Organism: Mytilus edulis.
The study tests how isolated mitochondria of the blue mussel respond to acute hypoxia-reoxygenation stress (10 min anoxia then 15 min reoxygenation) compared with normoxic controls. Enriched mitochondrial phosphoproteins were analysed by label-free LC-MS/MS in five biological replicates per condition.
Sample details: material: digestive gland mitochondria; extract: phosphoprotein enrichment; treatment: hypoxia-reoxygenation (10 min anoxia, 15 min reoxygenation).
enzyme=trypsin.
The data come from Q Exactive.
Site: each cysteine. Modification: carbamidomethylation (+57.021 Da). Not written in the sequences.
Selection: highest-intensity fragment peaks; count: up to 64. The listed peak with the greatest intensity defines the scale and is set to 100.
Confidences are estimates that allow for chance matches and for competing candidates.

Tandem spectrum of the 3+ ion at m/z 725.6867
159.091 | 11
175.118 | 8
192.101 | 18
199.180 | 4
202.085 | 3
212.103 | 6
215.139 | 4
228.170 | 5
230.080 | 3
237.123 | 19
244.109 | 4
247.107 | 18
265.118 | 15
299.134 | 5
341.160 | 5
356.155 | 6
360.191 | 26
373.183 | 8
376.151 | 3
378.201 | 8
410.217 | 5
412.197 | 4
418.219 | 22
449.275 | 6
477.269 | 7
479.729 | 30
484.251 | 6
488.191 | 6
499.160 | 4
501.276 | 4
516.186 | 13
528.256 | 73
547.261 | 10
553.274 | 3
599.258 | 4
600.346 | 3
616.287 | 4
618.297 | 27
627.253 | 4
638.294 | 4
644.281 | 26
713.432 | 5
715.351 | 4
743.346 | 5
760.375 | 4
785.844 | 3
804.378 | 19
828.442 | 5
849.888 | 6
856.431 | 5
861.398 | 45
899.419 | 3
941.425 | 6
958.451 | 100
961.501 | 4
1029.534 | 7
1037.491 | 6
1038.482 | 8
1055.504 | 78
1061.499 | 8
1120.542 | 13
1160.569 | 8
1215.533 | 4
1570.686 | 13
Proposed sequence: YTLVKPNSGCPPGWAEGWR
Confidence: very strong
Elemental formula: C99H143N27O27S
Mass error: +0.7 ppm
Matched intensity: 79%
Protein match: Apextrin C-terminal domain-containing protein (MEDL_66263, A0A8S3VEZ4)
Taxon: Mytilus edulis
What each peak is: 175.12 [y1], 418.22 [y3], 547.26 [y4], 618.30 [y5], 804.38 [y6], 861.40 [y7], 958.45 [y8], 479.73 [y8 2+], 1055.50 [y9], 528.26 [y9 2+], 1215.53 [y10], 1570.69 [y14], 785.84 [y14 2+], 849.89 [y15 2+], 899.42 [y16 2+], 265.12 [b2], 378.20 [b3], 477.27 [b4], 1120.54 [b10], 941.43 [y8-NH3], 1037.49 [y9-H2O], 1038.48 [y9-NH3], 247.11 [b2-H2O], 360.19 [b3-H2O], 237.12 [a2], 449.28 [a4], 212.10 [internal PN], 215.14 [internal TL], 228.17 [internal VK], 244.11 [internal GW], 299.13 [internal PNS], 341.16 [internal PGW], 356.16 [internal PNSG], 412.20 [internal PGWA], 516.19 [internal PNSGC], 638.29 [internal PPGWAE], 159.09 [immonium W]